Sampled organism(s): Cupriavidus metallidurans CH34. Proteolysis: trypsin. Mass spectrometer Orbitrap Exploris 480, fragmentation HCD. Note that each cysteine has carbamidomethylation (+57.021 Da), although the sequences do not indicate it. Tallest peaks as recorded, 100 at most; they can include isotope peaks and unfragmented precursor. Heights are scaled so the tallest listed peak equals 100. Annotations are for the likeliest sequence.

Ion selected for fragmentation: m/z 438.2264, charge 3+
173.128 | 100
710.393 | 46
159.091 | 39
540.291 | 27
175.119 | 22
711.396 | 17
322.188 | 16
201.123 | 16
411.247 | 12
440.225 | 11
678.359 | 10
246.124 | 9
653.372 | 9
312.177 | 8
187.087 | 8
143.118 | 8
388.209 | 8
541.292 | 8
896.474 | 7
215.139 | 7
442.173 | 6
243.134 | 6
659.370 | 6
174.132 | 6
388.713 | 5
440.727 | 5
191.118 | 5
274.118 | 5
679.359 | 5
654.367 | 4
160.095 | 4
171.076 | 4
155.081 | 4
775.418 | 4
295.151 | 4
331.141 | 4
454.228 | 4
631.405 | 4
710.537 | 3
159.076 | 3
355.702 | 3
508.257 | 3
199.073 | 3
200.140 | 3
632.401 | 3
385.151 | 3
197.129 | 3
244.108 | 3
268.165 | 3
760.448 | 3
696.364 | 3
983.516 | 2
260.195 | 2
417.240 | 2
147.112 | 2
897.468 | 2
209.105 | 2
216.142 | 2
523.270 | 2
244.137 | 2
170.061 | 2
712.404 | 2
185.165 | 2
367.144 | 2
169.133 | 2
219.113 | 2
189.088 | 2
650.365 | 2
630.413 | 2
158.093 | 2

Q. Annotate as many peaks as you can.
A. 175.119 y1 | 312.177 y2 | 411.247 y3 | 540.291 y4 | 653.372 y5 | 710.393 y6 | 355.702 y6^2 | 896.474 y7 | 201.123 b2 | 158.093 y1-NH3 | 295.151 y2-NH3 | 440.225 y7-NH3^2 | 173.128 a2 | 215.139 int(LE-CO) | 243.134 int(LE) | 244.108 int(WG) | 246.124 int(SW-CO) | 274.118 int(SW) | 331.141 int(SWG) | 159.091 imm. W | 160.095 imm. W isotope | 174.132 a2 isotope | 216.142 int(LE-CO) isotope | 244.137 int(LE) isotope | 440.727 y7-NH3^2 isotope | 541.292 y4 isotope | 711.396 y6 isotope | 712.404 y6 2nd isotope

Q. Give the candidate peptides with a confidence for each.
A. SLESWGIEVHR, probability 0.99

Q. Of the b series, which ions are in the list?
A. b2.

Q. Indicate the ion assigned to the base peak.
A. Ion: a2. m/z: 173.128. Corresponds to the first 2 residues (SL), charge 1+, minus CO.

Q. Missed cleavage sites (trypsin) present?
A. Missed cleavages: none.

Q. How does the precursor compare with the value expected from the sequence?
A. Calculated m/z: 438.2263; error: +0.2 ppm.